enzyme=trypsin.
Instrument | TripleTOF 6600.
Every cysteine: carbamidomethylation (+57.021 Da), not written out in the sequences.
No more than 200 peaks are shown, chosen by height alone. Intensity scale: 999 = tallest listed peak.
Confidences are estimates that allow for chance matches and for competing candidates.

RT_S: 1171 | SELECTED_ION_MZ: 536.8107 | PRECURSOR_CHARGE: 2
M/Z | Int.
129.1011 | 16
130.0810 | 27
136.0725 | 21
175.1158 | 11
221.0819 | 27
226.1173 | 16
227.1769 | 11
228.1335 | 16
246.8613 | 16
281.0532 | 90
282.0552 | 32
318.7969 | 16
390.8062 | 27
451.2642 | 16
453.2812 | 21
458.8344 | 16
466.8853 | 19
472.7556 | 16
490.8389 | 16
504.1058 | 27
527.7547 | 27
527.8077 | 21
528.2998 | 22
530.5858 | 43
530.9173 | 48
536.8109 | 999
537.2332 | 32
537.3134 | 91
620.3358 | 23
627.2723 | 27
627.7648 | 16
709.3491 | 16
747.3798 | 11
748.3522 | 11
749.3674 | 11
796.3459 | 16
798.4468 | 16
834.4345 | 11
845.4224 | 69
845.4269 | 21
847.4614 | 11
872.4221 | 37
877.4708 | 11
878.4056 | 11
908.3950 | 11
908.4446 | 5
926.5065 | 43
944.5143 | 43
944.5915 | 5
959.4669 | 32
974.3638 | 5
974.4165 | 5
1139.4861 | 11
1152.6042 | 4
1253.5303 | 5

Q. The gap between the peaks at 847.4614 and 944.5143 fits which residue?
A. Gap 97.0529: proline (P), residue mass 97.0528.

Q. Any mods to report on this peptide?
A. No modifications to list.

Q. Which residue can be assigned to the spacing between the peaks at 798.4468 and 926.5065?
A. The spacing of 128.0597 matches glutamine (Q), whose residue mass is 128.0586.

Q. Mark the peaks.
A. 620.3358 is y5, 847.4614 is y7 +QV, 944.5143 is y8 +P, 472.7556 is y8^2+, 453.2812 is b4, 798.4468 is b7 +PFT, 926.5065 is b8 +Q, 129.1011 is y1-H2O, 527.8077 is prec-H2O^2+, 528.2998 is prec-NH3^2+, 536.8109 is prec^2+, 537.3134 is prec^2+ iso1

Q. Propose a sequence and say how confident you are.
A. KPQVPFTQK
Est. probability: 98%

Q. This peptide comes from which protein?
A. mitogen-activated protein kinase (CEY00_Acc21816, A0A2R6P341), residues 475 to 483; the same sequence is also encoded elsewhere (other genes: 1).

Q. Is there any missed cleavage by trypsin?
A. No.

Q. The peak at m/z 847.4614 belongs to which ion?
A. m/z 847.4614 is identified as y7, representing the last 7 residues (QVPFTQK), charge 1+.

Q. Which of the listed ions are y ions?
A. y5, y7 and y8.